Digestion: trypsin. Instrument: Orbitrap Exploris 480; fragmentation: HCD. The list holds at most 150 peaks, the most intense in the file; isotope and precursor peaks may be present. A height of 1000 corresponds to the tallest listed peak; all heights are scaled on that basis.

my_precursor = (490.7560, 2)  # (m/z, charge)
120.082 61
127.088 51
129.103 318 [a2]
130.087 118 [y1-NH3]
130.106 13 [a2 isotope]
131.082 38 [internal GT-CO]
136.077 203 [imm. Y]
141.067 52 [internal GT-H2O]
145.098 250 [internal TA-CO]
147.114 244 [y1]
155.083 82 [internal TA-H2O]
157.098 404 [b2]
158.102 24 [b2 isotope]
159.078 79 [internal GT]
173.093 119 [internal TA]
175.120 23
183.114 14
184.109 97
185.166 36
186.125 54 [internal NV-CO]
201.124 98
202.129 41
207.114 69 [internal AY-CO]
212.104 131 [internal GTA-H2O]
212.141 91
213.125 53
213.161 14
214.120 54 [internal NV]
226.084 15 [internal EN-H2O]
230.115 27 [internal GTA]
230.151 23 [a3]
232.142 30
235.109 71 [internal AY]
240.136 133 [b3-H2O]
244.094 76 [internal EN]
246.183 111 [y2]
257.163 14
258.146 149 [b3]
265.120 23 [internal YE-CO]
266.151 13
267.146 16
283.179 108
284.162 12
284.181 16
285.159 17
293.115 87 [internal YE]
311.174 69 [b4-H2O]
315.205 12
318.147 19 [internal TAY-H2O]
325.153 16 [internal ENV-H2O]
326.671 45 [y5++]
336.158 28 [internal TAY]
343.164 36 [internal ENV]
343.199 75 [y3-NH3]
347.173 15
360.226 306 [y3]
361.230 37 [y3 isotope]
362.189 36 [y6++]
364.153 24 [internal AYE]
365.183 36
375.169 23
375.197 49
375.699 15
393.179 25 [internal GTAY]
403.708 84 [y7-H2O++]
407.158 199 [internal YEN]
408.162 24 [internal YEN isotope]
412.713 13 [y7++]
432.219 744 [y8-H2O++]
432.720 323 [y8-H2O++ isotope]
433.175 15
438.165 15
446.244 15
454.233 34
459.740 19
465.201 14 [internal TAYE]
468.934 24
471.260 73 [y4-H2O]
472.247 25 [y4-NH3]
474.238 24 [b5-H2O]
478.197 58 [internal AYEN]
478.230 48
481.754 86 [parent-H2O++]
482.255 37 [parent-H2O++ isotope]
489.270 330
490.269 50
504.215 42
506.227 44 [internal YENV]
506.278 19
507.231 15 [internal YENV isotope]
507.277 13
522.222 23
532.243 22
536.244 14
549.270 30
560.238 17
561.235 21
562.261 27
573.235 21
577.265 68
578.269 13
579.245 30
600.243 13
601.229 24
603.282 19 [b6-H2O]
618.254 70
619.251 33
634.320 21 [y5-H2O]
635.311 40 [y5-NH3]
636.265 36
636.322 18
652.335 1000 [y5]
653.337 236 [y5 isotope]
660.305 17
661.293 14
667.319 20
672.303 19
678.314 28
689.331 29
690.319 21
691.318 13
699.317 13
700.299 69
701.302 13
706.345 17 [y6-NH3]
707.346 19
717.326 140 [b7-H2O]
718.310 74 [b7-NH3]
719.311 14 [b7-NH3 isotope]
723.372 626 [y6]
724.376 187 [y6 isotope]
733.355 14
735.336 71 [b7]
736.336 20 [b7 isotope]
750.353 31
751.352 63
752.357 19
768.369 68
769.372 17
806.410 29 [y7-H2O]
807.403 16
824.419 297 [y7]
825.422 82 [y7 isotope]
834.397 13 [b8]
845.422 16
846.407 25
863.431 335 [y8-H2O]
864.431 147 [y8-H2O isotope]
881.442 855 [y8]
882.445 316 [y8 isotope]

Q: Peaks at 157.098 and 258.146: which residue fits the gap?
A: With a residue mass of 101.048, threonine (T) matches the gap of 101.048.

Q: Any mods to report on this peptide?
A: No reportable modification.

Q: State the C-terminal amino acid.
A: Lysine [K].

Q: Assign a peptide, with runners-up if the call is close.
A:
1) VGTAYENVK (99%)

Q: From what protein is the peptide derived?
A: Tumor protein D54 isoform X1 (LOC113501754, A0A7E5WF38), residues 285 to 293.

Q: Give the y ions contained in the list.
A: y1, y2, y3, y5, y6, y7 and y8.